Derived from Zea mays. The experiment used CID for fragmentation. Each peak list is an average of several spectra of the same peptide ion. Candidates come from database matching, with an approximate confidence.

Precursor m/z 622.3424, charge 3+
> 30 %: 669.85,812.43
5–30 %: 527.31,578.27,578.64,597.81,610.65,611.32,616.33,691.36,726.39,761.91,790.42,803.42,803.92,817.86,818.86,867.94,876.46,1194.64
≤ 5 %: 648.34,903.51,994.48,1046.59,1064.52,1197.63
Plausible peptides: {"LQTAIGSPHGLVISTDAGK": "99%"}
Formula: C81H137N23O27; Calculated monoisotopic mass: 1864.0054 Da; Share of listed intensity explained: 82%; Residues whose order the peaks leave open: G6-S7, P8-G10, S14-K19
Annotated peaks:
812.43,y17 2+
669.85,y14 2+
726.39,y15 2+
761.91,y16 2+
616.33,prec-H2O 3+
578.27,y6
867.94,y18-NH3 2+
597.81,y12 2+
790.42,y8
803.92,y17-NH3 2+
803.42,y17-H2O 2+
691.36,y7
1194.64,y12
876.46,y18 2+
527.31,b5
903.51,y9